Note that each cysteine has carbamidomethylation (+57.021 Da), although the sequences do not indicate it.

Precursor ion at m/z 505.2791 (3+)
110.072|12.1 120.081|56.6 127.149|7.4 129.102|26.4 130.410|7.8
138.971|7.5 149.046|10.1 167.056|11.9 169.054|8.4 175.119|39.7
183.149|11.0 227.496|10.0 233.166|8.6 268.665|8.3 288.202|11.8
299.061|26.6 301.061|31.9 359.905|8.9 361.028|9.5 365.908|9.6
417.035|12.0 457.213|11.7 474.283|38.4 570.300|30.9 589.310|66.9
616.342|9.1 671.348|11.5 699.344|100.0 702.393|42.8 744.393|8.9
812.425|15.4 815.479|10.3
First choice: GRADGLELLDWLR
Match probability: 0.90
Molecular formula: C67H108N20O20 | Mass error: +7.0 ppm | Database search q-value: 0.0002 | Protein: Amidohydrolase domain protein (MXAN_5705, Q1D0I0) | Position in protein: 73-85 | Taxon: Myxococcus xanthus | Observed mass: 1512.815 Da | Residues the ladder does not order: G1-G5
Fragment assignments: 175.119 y1 | 288.202 y2 | 457.213 b5 | 474.283 y3 | 570.300 b6 | 589.310 y4 | 671.348 a7 | 699.344 b7 | 702.393 y5 | 812.425 b8 | 815.479 y6

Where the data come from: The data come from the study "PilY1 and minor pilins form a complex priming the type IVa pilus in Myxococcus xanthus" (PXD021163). Sampled organism(s): Myxococcus xanthus DK 1622. Experimental condition: strain: DK1622 derivative. Protein digestion was performed with trypsin. Recorded on Q Exactive.